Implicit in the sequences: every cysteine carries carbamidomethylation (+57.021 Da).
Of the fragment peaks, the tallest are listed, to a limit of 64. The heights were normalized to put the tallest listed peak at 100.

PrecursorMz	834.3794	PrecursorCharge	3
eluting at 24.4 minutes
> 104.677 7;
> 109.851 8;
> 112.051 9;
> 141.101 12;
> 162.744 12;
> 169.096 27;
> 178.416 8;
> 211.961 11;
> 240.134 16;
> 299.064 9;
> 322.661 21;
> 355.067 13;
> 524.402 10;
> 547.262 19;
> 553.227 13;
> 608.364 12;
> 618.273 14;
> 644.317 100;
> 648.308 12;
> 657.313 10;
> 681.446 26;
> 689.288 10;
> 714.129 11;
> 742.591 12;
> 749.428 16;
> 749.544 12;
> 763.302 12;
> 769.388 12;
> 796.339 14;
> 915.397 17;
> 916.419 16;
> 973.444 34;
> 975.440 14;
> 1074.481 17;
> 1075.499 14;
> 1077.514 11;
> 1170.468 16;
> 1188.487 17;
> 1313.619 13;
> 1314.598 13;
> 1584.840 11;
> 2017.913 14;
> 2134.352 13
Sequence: KSEDGTPAEDGTPAATGGSQPPSMGR
Certainty: 0.90
Not ruled out: nothing close
Formula: C100H161N31O42S
Calculated mass: 2500.1136 Da
Error: +1.1 ppm
Bonds covered: 8 of 25
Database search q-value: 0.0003
Species: Homo sapiens
Order not fixed by the main ion series: K1-T6, P7-E9, D10-T12, P13-A15, G18-Q20, P22-R26
Ion assignments:
141.101 → internal PA-CO
169.096 → internal PA
240.134 → internal PAA
322.661 → y6^2
547.262 → y5
618.273 → b6
644.317 → y6
648.308 → y14-H2O^2
657.313 → y14^2
915.397 → b9
916.419 → y9
973.444 → y10
1074.481 → y11
1170.468 → b12-H2O
1188.487 → b12
1313.619 → y14

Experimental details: The sample was obtained from Homo sapiens. Enzymatic digestion was performed using trypsin. The mass spectrometer used was Orbitrap Exploris 240, with HCD as the fragmentation method.